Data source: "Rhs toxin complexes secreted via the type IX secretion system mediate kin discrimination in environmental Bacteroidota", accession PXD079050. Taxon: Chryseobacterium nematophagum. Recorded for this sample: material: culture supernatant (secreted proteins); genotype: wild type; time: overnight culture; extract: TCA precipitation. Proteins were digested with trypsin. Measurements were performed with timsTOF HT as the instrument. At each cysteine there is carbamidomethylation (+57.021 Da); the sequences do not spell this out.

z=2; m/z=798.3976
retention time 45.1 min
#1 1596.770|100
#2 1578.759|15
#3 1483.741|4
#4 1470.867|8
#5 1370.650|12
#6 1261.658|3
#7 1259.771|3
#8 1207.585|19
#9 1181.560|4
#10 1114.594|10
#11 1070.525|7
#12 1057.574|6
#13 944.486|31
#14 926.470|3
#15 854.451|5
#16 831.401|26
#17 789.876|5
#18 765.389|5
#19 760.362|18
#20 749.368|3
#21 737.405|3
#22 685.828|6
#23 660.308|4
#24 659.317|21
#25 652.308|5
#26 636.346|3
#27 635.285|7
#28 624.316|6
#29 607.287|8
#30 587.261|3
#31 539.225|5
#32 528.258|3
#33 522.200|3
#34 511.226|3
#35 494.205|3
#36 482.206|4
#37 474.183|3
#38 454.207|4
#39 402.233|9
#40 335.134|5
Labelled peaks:
* 402.233 = y(4)
* 659.317 = y(6)
* 760.362 = y(7)
* 831.401 = y(8)
* 944.486 = y(9)
* 1057.574 = y(10)
* 1114.594 = y(11)
* 1261.658 = y(12)
* 335.134 = b(3)
* 482.206 = b(4)
* 539.225 = b(5)
* 652.308 = b(6)
* 765.389 = b(7)
* 926.470 = y(9)-H2O
* 522.200 = b(5)-NH3
* 635.285 = b(6)-NH3
* 454.207 = a(4)
* 511.226 = a(5)
* 624.316 = a(6)
* 789.876 = p-NH3^2
Possible peptides:
- GYNFGILATPCPGTK - confident, 99%
PTMs: only the fixed ones
Calculated monoisotopic mass: 1594.7814 Da
Explained intensity: 45%
Bond coverage: 8 of 14
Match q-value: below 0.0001
Protein match: TonB C-terminal domain-containing protein (D1632_05795, A0A3M7L9B7)
Position in protein: 120-134
Neutral mass: 1594.781 Da
Order not shown by the fragments: G1-N3, P10-C11, P12-K15